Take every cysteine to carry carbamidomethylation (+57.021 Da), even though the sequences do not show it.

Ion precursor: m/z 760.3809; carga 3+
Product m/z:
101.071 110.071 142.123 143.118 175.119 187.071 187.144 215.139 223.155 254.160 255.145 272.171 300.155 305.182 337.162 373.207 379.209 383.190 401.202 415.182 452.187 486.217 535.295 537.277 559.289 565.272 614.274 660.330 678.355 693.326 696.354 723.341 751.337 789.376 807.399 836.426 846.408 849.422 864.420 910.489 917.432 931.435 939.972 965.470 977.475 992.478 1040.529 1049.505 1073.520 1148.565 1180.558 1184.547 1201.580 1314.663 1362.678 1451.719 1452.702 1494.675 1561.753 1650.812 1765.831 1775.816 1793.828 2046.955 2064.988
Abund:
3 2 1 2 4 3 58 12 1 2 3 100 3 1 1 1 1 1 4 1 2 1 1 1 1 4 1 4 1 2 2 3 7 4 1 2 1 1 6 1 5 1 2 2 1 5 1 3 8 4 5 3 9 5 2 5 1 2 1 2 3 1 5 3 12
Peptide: TLGEIDAQHIQGVQETATDPR 0.99
Elemental formula: C95H155N29O36 | Calculated mass: 2278.1190 Da | Share of listed intensity explained: 79% | Neutral mass: 2278.121 Da
Peak assignments:
101.07: Q immonium
110.07: H immonium
175.12: y1+
187.07: int GE
187.14: a2+
215.14: b2+
254.16: y2-H2O+
255.15: y2-NH3+
272.17: y2+
300.16: int LGE
337.16: int AQH
373.21: a4+
379.21: int QHI
383.19: b4-H2O+
401.20: b4+
415.18: int GEID
452.19: int DAQH
559.29: y5+
660.33: y6+
789.38: y7+
917.43: y8+
939.97: y17++
965.47: b9+
1073.52: y10+
1184.55: y11-NH3+
1201.58: y11+
1314.66: y12+
1451.72: y13+
1561.75: y14-H2O+
1650.81: y15+
1765.83: y16+
2064.99: y19+

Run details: The protease here was trypsin. The measurements were made on Orbitrap Fusion Lumos.